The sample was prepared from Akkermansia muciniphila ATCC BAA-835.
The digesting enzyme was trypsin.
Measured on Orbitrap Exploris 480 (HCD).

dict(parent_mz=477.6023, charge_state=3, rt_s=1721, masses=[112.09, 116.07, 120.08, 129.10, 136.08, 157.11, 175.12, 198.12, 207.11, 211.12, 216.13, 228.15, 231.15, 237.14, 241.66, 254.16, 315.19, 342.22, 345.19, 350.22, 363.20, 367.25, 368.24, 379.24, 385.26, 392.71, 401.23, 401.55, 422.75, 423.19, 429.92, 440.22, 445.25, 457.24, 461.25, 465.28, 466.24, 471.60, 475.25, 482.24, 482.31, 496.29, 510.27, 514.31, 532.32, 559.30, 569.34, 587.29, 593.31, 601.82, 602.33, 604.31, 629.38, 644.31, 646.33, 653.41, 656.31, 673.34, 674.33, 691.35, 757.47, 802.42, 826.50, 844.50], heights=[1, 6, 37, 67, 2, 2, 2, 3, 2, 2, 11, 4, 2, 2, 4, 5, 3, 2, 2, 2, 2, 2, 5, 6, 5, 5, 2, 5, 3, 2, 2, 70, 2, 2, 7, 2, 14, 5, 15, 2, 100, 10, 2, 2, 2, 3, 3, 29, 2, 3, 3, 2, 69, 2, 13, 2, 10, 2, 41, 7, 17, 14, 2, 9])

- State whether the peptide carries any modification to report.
  None.

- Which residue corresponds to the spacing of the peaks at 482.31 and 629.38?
  Gap of 147.07 observed, consistent with residue mass 147.07 for phenylalanine (F).

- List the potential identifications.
  RAPDFSKFPRLP
Estimated confidence: firm, 99%
Other possibilities: n/a

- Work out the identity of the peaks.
  116.07 y1
385.26 y3
482.31 y4
241.66 y4++
629.38 y5
315.19 y5++
757.47 y6
379.24 y6++
844.50 y7
422.75 y7++
496.29 y8++
602.33 y10++
228.15 b2
440.22 b4
587.29 b5
674.33 b6
802.42 b7
475.25 b8++
601.82 b10++
367.25 y3-H2O
465.28 y4-NH3
826.50 y7-H2O
211.12 b2-NH3
423.19 b4-NH3
656.31 b6-H2O
392.71 b7-H2O++
466.24 b8-H2O++
593.31 b10-NH3++
646.33 a6
471.60 parent-H2O+++
198.12 int SK-H2O
216.13 int SK
254.16 int PR
345.19 int FSK-H2O
363.20 int FSK
401.23 int FPR
510.27 int FSKF
514.31 int FPRL
112.09 R-NH3 immonium
120.08 F immonium

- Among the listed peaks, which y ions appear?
  y1, y3, y4, y5, y6, y7, y8 and y10.

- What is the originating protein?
  1,4-dihydroxy-2-naphthoyl-CoA synthase (menB, B2UMY4), residues 263 to 274.

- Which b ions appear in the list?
  b2, b4, b5, b6, b7, b8 and b10.